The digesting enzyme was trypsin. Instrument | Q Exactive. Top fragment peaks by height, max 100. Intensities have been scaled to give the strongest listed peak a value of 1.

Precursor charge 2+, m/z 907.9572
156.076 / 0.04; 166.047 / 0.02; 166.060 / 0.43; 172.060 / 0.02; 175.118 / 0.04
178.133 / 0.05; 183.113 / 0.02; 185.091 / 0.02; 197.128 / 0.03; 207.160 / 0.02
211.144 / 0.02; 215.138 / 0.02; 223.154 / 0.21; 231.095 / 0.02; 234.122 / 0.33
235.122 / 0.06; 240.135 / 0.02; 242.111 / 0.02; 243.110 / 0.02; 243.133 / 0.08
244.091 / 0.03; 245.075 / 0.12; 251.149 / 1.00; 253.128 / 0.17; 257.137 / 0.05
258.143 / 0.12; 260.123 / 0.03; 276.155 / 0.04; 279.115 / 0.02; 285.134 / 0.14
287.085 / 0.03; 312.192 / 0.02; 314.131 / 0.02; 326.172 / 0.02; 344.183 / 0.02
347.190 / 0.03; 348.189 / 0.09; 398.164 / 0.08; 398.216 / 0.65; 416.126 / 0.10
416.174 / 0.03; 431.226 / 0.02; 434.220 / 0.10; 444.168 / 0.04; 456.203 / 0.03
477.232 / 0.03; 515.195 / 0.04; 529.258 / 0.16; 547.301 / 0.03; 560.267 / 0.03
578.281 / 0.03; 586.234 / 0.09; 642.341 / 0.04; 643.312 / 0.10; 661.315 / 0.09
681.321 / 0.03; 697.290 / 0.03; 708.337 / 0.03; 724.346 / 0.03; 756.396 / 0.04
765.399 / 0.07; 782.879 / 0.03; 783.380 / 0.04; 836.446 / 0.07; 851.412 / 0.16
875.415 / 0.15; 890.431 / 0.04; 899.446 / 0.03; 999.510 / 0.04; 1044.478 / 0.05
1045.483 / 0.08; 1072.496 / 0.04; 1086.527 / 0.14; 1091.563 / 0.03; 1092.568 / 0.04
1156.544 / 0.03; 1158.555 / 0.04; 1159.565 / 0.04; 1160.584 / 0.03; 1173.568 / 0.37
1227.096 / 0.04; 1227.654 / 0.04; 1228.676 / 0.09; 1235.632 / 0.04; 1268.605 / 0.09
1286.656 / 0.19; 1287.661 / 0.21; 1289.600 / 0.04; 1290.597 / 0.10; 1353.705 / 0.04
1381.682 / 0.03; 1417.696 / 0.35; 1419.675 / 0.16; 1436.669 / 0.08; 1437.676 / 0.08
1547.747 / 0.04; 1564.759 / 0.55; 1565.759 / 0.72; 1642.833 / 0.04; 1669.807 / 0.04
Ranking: unknown